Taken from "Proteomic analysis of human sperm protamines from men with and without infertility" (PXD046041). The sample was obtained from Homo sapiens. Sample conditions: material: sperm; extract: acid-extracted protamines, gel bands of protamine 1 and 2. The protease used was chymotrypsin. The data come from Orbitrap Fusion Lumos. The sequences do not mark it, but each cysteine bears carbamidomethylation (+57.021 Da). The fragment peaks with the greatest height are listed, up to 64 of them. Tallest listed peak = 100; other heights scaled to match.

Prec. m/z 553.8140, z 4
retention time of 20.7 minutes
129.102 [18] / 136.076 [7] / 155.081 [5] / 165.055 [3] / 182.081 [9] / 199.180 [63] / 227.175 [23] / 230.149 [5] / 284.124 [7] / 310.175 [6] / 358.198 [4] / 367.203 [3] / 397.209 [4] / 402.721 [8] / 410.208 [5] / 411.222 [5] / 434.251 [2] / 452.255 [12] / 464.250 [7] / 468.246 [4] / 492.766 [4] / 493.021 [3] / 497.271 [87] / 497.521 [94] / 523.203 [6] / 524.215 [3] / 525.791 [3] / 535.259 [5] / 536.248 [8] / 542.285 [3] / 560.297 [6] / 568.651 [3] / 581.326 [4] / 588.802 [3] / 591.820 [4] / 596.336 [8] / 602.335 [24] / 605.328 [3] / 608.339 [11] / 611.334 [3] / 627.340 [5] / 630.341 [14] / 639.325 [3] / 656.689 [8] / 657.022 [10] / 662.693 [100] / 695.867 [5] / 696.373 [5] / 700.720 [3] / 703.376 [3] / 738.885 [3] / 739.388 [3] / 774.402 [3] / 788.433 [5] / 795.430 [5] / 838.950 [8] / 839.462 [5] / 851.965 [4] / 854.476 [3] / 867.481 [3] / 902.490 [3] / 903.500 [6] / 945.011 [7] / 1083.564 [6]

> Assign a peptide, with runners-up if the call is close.
LLPGELAKHAVSEGTKAVTKY
Match confidence: 99%
Also possible: none in contention

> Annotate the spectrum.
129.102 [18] [none] / 136.076 [7] [Imm-Y] / 155.081 [5] [int(PG)] / 165.055 [3] [none] / 182.081 [9] [y1] / 199.180 [63] [a2] / 227.175 [23] [b2] / 230.149 [5] [int(TK)] / 284.124 [7] [int(PGE)] / 310.175 [6] [y2] / 358.198 [4] [none] / 367.203 [3] [none] / 397.209 [4] [int(LPGE)] / 402.721 [8] [none] / 410.208 [5] [none] / 411.222 [5] [y3] / 434.251 [2] [y8++] / 452.255 [12] [none] / 464.250 [7] [y13+++] / 468.246 [4] [int(PGELA)] / 492.766 [4] [none] / 493.021 [3] [none] / 497.271 [87] [y19++++] / 497.521 [94] [y19++++ iso1] / 523.203 [6] [none] / 524.215 [3] [none] / 525.791 [3] [none] / 535.259 [5] [none] / 536.248 [8] [none] / 542.285 [3] [y10++] / 560.297 [6] [none] / 568.651 [3] [none] / 581.326 [4] [y5] / 588.802 [3] [none] / 591.820 [4] [y11++] / 596.336 [8] [int(PGELAK)] / 602.335 [24] [none] / 605.328 [3] [none] / 608.339 [11] [none] / 611.334 [3] [y17+++] / 627.340 [5] [y12++] / 630.341 [14] [y18+++] / 639.325 [3] [none] / 656.689 [8] [none] / 657.022 [10] [none] / 662.693 [100] [y19+++] / 695.867 [5] [y13++] / 696.373 [5] [y13++ iso1] / 700.720 [3] [none] / 703.376 [3] [none] / 738.885 [3] [none] / 739.388 [3] [none] / 774.402 [3] [none] / 788.433 [5] [none] / 795.430 [5] [y15++] / 838.950 [8] [none] / 839.462 [5] [none] / 851.965 [4] [none] / 854.476 [3] [none] / 867.481 [3] [none] / 902.490 [3] [none] / 903.500 [6] [none] / 945.011 [7] [y18++] / 1083.564 [6] [y10]